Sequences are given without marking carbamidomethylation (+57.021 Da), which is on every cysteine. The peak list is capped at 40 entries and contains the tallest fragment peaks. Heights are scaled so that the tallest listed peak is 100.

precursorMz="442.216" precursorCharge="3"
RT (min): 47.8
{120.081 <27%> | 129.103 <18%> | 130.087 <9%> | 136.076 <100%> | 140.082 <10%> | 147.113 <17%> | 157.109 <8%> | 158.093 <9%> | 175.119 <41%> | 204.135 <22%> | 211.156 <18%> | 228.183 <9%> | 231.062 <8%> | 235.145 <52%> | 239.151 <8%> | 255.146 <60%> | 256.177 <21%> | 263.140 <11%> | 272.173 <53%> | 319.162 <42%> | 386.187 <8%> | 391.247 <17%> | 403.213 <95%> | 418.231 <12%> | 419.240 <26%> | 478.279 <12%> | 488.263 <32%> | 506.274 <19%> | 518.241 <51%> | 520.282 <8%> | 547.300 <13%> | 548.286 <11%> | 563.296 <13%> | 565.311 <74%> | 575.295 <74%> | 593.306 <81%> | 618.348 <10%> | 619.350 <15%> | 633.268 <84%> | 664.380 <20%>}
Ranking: {"RVYSSVDDMPR": "secure"}
PTMs: none; Formula: C55H89N17O19S; Monoisotopic mass: 1323.6241 Da; Matched intensity: 80%; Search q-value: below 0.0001
Identified fragments: 120.081 [b2-NH3++]; 136.076 [Imm-Y]; 157.109 [y1-H2O]; 158.093 [y1-NH3]; 175.119 [y1]; 228.183 [a2]; 231.062 [internal-DD]; 235.145 [internal-VY-CO]; 239.151 [b2-NH3]; 255.146 [y2-NH3]; 256.177 [b2]; 263.140 [internal-VY]; 272.173 [y2]; 386.187 [y3-NH3]; 391.247 [a3]; 403.213 [y3]; 419.240 [b3]; 478.279 [a4]; 488.263 [b4-H2O]; 506.274 [b4]; 518.241 [y4]; 565.311 [a5]; 575.295 [b5-H2O]; 593.306 [b5]; 633.268 [y5]

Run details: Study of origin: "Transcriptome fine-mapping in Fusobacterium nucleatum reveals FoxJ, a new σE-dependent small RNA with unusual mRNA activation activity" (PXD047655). The material is from Fusobacterium nucleatum subsp. nucleatum ATCC 23726. Sample details: strain: ATCC 23726; material: cells; genome: NZ_CP028109.1. The proteins had been digested by trypsin. Mass spectrometer: Orbitrap Fusion. Fragmentation method: HCD.